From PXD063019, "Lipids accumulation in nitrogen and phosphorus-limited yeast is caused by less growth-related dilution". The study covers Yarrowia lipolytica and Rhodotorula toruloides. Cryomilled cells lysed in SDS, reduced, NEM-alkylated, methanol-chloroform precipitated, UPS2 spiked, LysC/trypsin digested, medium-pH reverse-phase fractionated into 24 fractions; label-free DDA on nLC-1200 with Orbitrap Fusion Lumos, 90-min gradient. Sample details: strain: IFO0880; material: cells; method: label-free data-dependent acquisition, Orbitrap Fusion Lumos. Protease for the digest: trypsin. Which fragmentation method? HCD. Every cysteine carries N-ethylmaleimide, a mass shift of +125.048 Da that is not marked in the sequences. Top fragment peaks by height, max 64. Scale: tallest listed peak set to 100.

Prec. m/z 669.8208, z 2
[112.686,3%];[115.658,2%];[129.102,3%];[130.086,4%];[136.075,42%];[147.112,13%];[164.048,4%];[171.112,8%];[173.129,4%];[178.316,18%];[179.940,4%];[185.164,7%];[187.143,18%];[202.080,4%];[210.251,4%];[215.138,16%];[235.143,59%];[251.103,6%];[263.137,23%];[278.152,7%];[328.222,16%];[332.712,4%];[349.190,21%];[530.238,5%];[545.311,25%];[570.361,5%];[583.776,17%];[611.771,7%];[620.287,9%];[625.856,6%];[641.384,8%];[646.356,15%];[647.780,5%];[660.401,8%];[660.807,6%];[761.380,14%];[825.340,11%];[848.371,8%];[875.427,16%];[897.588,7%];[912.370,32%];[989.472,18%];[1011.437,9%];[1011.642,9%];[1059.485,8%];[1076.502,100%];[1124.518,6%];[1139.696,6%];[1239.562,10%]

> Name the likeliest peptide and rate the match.
VYSNNDTPVAMK
Reliability: 99%

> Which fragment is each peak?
{"y10": 1076.502, "a2": 235.143, "immonium Y": 136.075, "y5": 545.311, "b2": 263.137, "y3": 349.190, "y9": 989.472, "y8": 875.427, "y6": 646.356, "y7": 761.380, "y1": 147.112, "y11": 1239.562, "y11++": 620.287, "internal-VA": 171.112, "y10-NH3": 1059.485, "y2": 278.152, "y11-NH3++": 611.771, "internal-YS": 251.103, "parent-H2O++": 660.807, "y10-NH3++": 530.238, "y1-NH3": 130.086, "internal-SN": 202.080, "y1-H2O": 129.102}

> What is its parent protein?
Elongation factor 1-gamma 1 (FGENESH: predicted gene_11.40, A0A0K3CL51, Rhodotorula toruloides), residues 274 to 285.